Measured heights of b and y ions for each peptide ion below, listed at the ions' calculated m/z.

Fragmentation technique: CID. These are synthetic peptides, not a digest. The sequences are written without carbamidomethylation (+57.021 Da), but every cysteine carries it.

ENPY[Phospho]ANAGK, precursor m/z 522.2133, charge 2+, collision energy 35
244.09 30 b2
400.67 999 y7++
460.25 20 y5
800.33 120 y7

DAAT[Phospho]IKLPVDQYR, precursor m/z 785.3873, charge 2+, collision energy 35
258.11 30 b3
338.18 50 y2
340.65 20 b6++
397.20 20 b7++
439.12 30 b4
445.72 20 b8++
466.24 500 y3
495.26 20 b9++
509.79 60 y8++
552.21 80 b5
552.77 80 b10++
566.33 190 y9++
581.27 110 y4
656.84 40 y10++
680.30 110 b6
692.36 220 y11++
698.33 20 b12++
727.87 999 y12++
777.39 979 y6
793.39 70 b7
890.47 909 y7
989.51 30 b9
1018.57 889 y8
1104.53 160 b10
1131.65 290 y9
1395.66 20 b12

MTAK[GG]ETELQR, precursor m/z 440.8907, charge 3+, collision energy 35
175.12 70 y1
208.63 50 y3++
233.10 220 b2
273.64 40 b4++
303.18 210 y2
304.13 40 b3
323.68 130 y5++
338.16 90 b5++
388.20 20 y6++
388.68 160 b6++
416.26 729 y3
453.21 100 b7++
509.27 260 y7++
544.79 999 y8++
545.30 779 y4
546.27 110 b4
573.78 30 b9++
595.31 939 y9++
646.35 150 y5
675.31 90 b5
775.39 50 y6
776.36 40 b6
905.40 20 b7

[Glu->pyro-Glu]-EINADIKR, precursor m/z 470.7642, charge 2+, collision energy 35
175.12 240 y1
225.12 130 b2
266.17 40 y4++
301.68 150 y5++
303.21 400 y2
339.17 929 b3
358.71 579 y6++
383.71 20 b7++
410.20 390 b4
415.25 20 y7++
416.30 999 y3
525.23 430 b5
531.32 909 y4
602.36 390 y5
638.31 40 b6
716.40 110 y6

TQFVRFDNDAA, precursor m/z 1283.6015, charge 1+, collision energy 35
632.35 40 b5
779.42 10 b6
894.45 490 b7
1008.49 40 b8
1054.50 20 y9
1123.52 999 b9
1194.55 40 b10

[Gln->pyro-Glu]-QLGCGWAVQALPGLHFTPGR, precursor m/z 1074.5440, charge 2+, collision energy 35
329.19 30 y3
430.24 30 y4
442.18 10 b4
499.20 40 b5
577.31 40 y5
647.36 20 y12++
685.28 180 b6
714.37 140 y6
732.41 10 y14++
756.31 360 b7
825.45 20 y15++
827.45 40 y7
853.96 20 y16++
855.38 130 b8
884.47 30 y8
910.45 20 b17++
962.49 30 y18++
981.53 999 y9
983.44 60 b9
987.49 20 b19++
1054.48 350 b10
1094.61 160 y10
1165.65 160 y11
1167.56 40 b11
1264.61 10 b12
1293.71 160 y12
1392.77 70 y13
1463.81 80 y14
1571.78 40 b15
1718.85 60 b16
1819.89 70 b17

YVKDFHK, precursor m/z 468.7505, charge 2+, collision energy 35
147.11 143 y1
263.14 214 b2
337.68 214 y5++
387.22 214 y6++
391.23 143 b3
395.70 143 b6++
431.24 642 y3
506.26 714 b4
546.27 357 y4
653.33 71 b5
674.36 999 y5
773.43 143 y6
790.39 785 b6

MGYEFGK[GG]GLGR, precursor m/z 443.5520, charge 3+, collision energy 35
173.12 30 y3++
175.12 60 y1
189.07 30 b2
232.14 80 y2
322.70 60 y5++
345.22 80 y3
351.21 130 y6++
352.13 40 b3
402.25 320 y4
424.74 999 y7++
464.21 50 b7++
481.18 80 b4
489.26 50 y8++
492.72 10 b8++
549.26 50 b9++
570.79 220 y9++
577.77 40 b10++
599.30 699 y10++
628.24 50 b5
644.38 20 y5
685.27 20 b6
701.41 40 y6
848.47 20 y7

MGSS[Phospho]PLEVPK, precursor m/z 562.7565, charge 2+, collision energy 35
189.07 40 b2
244.17 290 y2
276.10 60 b3
341.71 20 y6++
343.23 270 y3
425.21 40 y7++
443.10 100 b4
468.73 999 y8++
472.28 110 y4
497.24 90 y9++
540.15 80 b5
585.36 20 y5
653.24 20 b6
682.41 360 y6
782.28 60 b7
849.41 70 y7
881.35 140 b8
936.44 60 y8
978.40 60 b9
993.47 90 y9

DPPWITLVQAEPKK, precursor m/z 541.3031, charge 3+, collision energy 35
213.09 40 b2
496.22 10 b4
507.30 10 y9++
563.85 30 y10++
572.34 10 y5
656.88 60 y11++
700.40 10 y6
705.41 999 y12++